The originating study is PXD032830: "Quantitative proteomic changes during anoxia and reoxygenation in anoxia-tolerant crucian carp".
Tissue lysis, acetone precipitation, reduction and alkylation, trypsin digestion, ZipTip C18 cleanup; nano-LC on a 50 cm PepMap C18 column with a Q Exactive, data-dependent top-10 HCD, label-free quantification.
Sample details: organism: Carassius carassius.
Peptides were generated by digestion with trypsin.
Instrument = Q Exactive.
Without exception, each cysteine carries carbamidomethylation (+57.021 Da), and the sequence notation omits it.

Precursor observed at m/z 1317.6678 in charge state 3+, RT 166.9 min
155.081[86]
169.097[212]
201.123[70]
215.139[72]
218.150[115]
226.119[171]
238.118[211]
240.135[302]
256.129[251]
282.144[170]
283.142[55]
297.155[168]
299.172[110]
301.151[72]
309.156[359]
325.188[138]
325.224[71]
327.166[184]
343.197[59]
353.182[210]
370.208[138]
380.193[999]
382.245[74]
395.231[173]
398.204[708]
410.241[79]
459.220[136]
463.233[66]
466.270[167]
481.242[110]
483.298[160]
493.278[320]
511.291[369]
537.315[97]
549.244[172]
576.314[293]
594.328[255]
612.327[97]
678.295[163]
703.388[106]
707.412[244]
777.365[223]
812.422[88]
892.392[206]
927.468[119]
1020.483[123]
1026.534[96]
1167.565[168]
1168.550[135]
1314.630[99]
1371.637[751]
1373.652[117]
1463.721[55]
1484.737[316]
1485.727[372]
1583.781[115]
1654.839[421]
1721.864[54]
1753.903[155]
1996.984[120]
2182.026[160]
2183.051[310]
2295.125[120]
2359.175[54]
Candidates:
1. TGPAAITLSDVTQAESLIADNEVAVIGFFKDVESEDAK (0.99)
Formula: C173H276N42O63
Bond coverage: 22 of 37
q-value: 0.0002
Observed mass: 3949.982 Da
Order not fixed by the main ion series: T1-P3, L8-D10, T12-I18, A19-D20, N21-E22, S34-D36, A37-K38
Ions assigned:
155.081[86] [internal GP]
169.097[212] [internal PA]
201.123[70] [y2-NH3]
215.139[72] [internal IT]
218.150[115] [y2]
226.119[171] [internal GPA]
238.118[211] [b3-H2O]
240.135[302] [internal PAA]
256.129[251] [b3]
282.144[170] [none]
283.142[55] [internal TQA-H2O]
297.155[168] [internal GPAA]
299.172[110] [a4]
301.151[72] [internal TQA]
309.156[359] [b4-H2O]
325.188[138] [none]
325.224[71] [none]
327.166[184] [b4]
343.197[59] [internal KDV]
353.182[210] [none]
370.208[138] [a5]
380.193[999] [b5-H2O]
382.245[74] [none]
395.231[173] [none]
398.204[708] [b5]
410.241[79] [none]
459.220[136] [none]
463.233[66] [none]
466.270[167] [none]
481.242[110] [none]
483.298[160] [none]
493.278[320] [b6-H2O]
511.291[369] [b6]
537.315[97] [none]
549.244[172] [y5]
576.314[293] [none]
594.328[255] [b7-H2O]
612.327[97] [b7]
678.295[163] [y6]
703.388[106] [none]
707.412[244] [b8-H2O]
777.365[223] [y7]
812.422[88] [none]
892.392[206] [y8]
927.468[119] [b10]
1020.483[123] [y9]
1026.534[96] [b11]
1167.565[168] [y10]
1168.550[135] [none]
1314.630[99] [y11]
1371.637[751] [y12]
1373.652[117] [none]
1463.721[55] [none]
1484.737[316] [y13]
1485.727[372] [y13 iso1]
1583.781[115] [y14]
1654.839[421] [y15]
1721.864[54] [none]
1753.903[155] [y16]
1996.984[120] [y18]
2182.026[160] [none]
2183.051[310] [y20]
2295.125[120] [none]
2359.175[54] [none]